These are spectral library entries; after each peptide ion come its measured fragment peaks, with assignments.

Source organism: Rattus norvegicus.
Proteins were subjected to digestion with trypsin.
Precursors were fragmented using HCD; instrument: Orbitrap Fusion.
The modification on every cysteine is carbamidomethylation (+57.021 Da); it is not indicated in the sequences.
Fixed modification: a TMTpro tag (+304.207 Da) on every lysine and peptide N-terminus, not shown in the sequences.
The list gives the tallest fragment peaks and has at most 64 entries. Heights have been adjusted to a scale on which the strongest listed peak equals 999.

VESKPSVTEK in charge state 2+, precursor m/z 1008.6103
-----
138.055; 136
144.065; 51
168.065; 57
173.149; 67
173.501; 286
175.119; 88
178.166; 54
204.086; 194
230.170; 497
232.177; 169
233.180; 227
305.214; 642 tag ion
323.225; 59
356.145; 58
376.288; 337 a1
388.288; 446
404.282; 638 b1
407.206; 77
451.319; 612 y1
461.304; 50
505.330; 50 a2
520.341; 63 internal SK
533.325; 235 b2
536.249; 48
580.362; 200 y2
620.357; 138 b3
637.383; 84
651.398; 47
681.409; 289 y3
742.454; 64 y8(2+)
780.476; 71 y4
783.454; 59 b9(2+)
792.460; 53
806.973; 50 y9(2+)
867.512; 56 y5
892.521; 52
894.031; 56
897.542; 54
946.550; 88 y6-H2O
960.443; 107
964.562; 999 y6
986.475; 69
999.481; 53
999.603; 156 precursor-H2O(2+)
1024.663; 259 a4
1034.647; 140 b4-H2O
1052.657; 642 b4
1236.742; 74 b6
1307.817; 74 a7
1335.810; 110 b7
1483.907; 47 y8
1565.899; 68 b9
1583.912; 59
1612.698; 87
1612.933; 62 y9
1787.046; 75
1844.076; 53
1855.074; 190
1855.831; 82
1856.077; 292
1858.852; 75
1859.089; 216
1860.854; 66
1861.095; 393
-----
Confidence in the match: very high